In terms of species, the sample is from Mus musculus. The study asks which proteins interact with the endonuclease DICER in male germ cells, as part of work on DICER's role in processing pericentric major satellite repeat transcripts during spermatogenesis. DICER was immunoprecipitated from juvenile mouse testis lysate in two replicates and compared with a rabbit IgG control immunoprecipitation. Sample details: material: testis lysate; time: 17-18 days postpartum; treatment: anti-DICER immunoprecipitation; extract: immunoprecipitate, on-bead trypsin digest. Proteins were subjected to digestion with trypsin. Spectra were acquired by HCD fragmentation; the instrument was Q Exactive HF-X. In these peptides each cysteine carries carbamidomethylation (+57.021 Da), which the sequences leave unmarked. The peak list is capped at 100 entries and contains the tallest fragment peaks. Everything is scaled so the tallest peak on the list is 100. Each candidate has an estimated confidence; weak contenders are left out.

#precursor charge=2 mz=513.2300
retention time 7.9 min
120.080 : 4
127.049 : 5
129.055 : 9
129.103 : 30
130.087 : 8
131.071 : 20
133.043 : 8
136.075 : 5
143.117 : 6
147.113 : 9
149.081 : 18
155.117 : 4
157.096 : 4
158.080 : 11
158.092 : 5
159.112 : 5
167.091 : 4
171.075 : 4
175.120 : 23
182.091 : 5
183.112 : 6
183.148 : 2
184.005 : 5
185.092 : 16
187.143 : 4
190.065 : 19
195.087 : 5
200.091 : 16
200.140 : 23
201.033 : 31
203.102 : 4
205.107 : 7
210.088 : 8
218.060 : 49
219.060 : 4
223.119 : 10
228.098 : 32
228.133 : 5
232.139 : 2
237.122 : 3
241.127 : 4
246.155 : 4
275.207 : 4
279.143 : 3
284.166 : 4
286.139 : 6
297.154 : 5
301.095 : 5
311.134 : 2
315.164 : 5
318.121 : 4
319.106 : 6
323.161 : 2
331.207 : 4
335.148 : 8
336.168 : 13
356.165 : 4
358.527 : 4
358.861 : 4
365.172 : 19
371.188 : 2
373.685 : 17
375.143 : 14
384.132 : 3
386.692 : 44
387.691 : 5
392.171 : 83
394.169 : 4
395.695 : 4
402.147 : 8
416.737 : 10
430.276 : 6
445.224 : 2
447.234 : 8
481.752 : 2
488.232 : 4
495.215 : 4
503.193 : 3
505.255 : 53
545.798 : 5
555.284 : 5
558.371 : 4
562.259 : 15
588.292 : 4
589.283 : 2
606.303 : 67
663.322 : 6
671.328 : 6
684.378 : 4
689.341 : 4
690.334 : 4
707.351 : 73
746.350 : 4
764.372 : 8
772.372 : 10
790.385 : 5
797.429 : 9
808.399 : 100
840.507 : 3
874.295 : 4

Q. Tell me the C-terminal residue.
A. Arginine (R)

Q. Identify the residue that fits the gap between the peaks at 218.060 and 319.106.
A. For a gap of 101.046, the match is threonine (T), with residue mass 101.048.

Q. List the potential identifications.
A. GCTTTIGCR
Conf.: 99%

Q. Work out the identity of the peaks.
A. imm C(cam) 133.043, y1-NH3 158.092, y1 175.120, internal-TT-H2O 185.092, a2 190.065, internal-TT 203.102, b2 218.060, b2 M+1 219.060, b3-H2O 301.095, y2-NH3 318.121, b3 319.106, y2 335.148, y3-NH3 375.143, y3 392.171, y7-H2O++ 395.695, b4-H2O 402.147, y4-NH3 488.232, b5-H2O 503.193, y4 505.255, y5-H2O 588.292, y5 606.303, y6-H2O 689.341, y6 707.351, y7-H2O 790.385, y7 808.399